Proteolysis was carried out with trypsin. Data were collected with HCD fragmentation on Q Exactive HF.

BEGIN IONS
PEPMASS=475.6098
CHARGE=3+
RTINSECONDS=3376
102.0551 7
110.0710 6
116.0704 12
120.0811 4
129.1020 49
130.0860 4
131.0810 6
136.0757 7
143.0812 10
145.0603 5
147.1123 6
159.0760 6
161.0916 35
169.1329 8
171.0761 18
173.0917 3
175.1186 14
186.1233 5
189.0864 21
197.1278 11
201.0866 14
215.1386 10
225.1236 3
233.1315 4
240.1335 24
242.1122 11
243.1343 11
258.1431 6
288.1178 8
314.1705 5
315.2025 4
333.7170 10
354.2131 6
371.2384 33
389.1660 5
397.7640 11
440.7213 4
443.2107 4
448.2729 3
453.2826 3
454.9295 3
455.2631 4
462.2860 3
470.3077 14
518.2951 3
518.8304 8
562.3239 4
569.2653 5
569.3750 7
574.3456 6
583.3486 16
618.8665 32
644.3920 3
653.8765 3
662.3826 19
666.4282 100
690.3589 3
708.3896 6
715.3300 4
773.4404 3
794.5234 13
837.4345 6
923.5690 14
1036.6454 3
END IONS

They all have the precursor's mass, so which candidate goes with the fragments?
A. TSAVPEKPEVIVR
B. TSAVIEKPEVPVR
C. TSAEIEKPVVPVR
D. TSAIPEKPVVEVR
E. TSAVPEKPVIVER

Candidate C. Series b and y, matched ions: 5 for A, 8 for B, 18 for C, 5 for D and 6 for E.

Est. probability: 0.99
Fragment matches: 666.4282 -> y6 | 161.0916 -> a2 | 371.2384 -> y3 | 618.8665 -> y11^2 | 240.1335 -> int. EK-H2O | 189.0864 -> b2 | 662.3826 -> y12^2 | 171.0761 -> b2-H2O | 583.3486 -> y10^2 | 470.3077 -> y4 | 175.1186 -> y1 | 923.5690 -> y8 | 201.0866 -> int. AE | 794.5234 -> y7 | 242.1122 -> b3-H2O | 197.1278 -> int. PV | 243.1343 -> int. EI | 397.7640 -> y7^2 | 333.7170 -> y6^2 | 215.1386 -> int. EI-CO | 518.8304 -> y9^2 | 169.1329 -> int. PV-CO | 288.1178 -> int. SAE | 569.3750 -> y5 | 102.0551 -> imm. E | 258.1431 -> int. EK | 574.3456 -> y10-H2O^2 | 159.0760 -> int. SA | 131.0810 -> int. SA-CO | 354.2131 -> y3-NH3 | 389.1660 -> b4 | 314.1705 -> int. AEI | 186.1233 -> y3^2 | 443.2107 -> int. AEIE | 1036.6454 -> y9 | 453.2826 -> y4-NH3 | 173.0917 -> int. AE-CO | 462.2860 -> y8^2 | 653.8765 -> y12-NH3^2 | 225.1236 -> int. EI-H2O